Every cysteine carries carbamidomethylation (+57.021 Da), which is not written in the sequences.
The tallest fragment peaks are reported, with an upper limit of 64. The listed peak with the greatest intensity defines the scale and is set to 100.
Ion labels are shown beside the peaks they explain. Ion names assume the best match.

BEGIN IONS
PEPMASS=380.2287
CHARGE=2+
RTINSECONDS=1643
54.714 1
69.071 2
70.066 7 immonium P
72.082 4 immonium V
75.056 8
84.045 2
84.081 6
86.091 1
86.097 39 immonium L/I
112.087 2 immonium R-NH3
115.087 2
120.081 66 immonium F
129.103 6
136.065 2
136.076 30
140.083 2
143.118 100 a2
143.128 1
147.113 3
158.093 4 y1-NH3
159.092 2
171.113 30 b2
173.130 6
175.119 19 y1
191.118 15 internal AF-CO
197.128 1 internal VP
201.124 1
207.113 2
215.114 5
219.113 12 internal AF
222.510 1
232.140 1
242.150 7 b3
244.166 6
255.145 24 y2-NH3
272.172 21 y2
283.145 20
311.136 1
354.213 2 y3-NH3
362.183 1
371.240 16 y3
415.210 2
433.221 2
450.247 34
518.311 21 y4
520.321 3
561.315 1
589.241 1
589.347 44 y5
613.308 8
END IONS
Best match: GIAFVPR
How sure: very strong
Calculated monoisotopic mass: 758.4439 Da
Precursor error: -1.4 ppm
Bonds covered: 5 of 6
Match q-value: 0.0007
Observed mass: 758.443 Da

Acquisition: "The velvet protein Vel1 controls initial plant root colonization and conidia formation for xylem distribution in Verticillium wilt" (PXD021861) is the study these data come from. The sample originates from Verticillium dahliae JR2. Protein cleavage by trypsin. Spectra were recorded on Q Exactive HF using HCD fragmentation.